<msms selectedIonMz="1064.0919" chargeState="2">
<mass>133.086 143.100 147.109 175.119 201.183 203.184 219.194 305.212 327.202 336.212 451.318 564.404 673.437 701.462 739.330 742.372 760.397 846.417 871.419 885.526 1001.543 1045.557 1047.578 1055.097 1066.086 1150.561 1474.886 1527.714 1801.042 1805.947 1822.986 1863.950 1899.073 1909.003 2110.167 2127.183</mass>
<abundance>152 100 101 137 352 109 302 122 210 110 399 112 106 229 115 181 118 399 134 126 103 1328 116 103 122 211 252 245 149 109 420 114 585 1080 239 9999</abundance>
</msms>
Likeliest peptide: LDELRDEGK[+304.2054]ASSAK[+304.2054]
Match confidence: 0.90
Modified residues: an iTRAQ 8-plex tag on K9 and an iTRAQ 8-plex tag on K14
Chemical formula: C76[13C]14H155N25[15N]2O31
Calculated mass: 2126.1793 Da
Mass error: -4.7 ppm
Intensity explained: 62%
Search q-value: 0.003
Taxon: Homo sapiens
Precursor neutral mass: 2126.169 Da
Annotation: {"whole tag": 305.212, "y1+": 451.318, "b6+": 742.372, "b7+": 871.419, "y11++": 885.526, "prec-H2O++": 1055.097, "y12+": 1899.073, "prec+": 2127.183}

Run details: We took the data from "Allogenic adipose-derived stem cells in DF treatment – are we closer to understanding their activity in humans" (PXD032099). The sample derives from Homo sapiens. Conditions of this sample: material: wound scraping; clinical group: neuropathic diabetic foot ulcer. Digestion: trypsin. Run on Q Exactive. Peaks come from MaxQuant's processed lists, in which most multiply charged fragments are given as 1+.